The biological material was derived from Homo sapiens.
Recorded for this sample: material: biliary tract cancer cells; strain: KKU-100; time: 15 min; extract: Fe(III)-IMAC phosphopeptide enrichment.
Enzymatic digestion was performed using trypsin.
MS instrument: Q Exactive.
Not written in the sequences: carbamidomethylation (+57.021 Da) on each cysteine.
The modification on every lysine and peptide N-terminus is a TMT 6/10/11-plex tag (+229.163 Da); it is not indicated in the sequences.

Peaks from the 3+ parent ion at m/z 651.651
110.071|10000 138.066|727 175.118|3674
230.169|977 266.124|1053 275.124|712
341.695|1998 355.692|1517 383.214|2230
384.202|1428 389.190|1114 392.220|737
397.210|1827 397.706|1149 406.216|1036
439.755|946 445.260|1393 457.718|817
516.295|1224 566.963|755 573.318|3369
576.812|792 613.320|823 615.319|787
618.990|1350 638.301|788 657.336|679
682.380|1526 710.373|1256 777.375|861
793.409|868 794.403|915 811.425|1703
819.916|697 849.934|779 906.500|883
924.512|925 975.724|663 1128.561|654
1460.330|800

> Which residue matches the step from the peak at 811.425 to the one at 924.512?
Observed difference: 113.087. Matching residue: leucine or isoleucine (L/I). Residue mass: 113.084.

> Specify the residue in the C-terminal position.
Arginine, written R.

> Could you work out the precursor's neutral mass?
With 1.00728 as the proton mass, (m/z − 1.00728) × 3 = 1951.931 Da.

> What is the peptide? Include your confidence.
SQAGHTLHHQES(ph)RR (99%)

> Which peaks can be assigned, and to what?
y1+ +R 175.118, b2+ +SQ 445.260, b3+ +A 516.295, b4+ +G 573.318, b5+ +H 710.373, b5++ 355.692, b6+ +T 811.425, b6++ 406.216, b7+ +L 924.512, y5-H3PO4+ 657.336, b6-H2O+ 793.409, b6-NH3+ 794.403, b6-H2O++ 397.210, b6-NH3++ 397.706, b7-H2O+ 906.500, a5+ 682.380, parent-H3PO4+++ 618.990, int HQ 266.124, int HH 275.124, imm(H) 110.071, intact tag 230.169

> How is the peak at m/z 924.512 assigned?
The m/z 924.512 peak is b7+, meaning the first 7 residues (SQAGHTL), charge 1+.

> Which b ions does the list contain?
b2, b3, b4, b5, b6 and b7.